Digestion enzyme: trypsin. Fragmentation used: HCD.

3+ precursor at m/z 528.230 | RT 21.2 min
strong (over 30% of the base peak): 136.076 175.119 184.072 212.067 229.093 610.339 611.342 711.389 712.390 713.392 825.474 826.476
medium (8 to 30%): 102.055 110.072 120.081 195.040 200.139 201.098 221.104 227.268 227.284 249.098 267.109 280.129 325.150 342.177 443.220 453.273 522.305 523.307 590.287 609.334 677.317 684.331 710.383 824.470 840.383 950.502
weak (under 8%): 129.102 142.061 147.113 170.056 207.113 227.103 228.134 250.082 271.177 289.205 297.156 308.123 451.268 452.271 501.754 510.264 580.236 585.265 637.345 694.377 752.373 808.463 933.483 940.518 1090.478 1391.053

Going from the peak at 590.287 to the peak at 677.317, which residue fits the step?
With a residue mass of 87.032, serine (S) matches the gap of 87.030.

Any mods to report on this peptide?
No, none to report.

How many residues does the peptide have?
12 residues.

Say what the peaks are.
175.119: y1; 443.220: y3; 590.287: y4; 677.317: y5; 840.383: y6; 1090.478: y8; 267.109: b2; 580.236: b5; 249.098: b2-H2O; 102.055: a1; 110.072: Imm-H; 120.081: Imm-F; 136.076: Imm-Y

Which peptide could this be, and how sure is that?
EHPESYYSFMHR (prob. 0.99)

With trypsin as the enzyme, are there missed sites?
The peptide contains none.

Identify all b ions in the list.
b2 and b5.

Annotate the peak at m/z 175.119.
The ion at m/z 175.119 is y1, corresponding to the last residue (R), charge 1+.

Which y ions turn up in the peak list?
y1, y3, y4, y5, y6 and y8.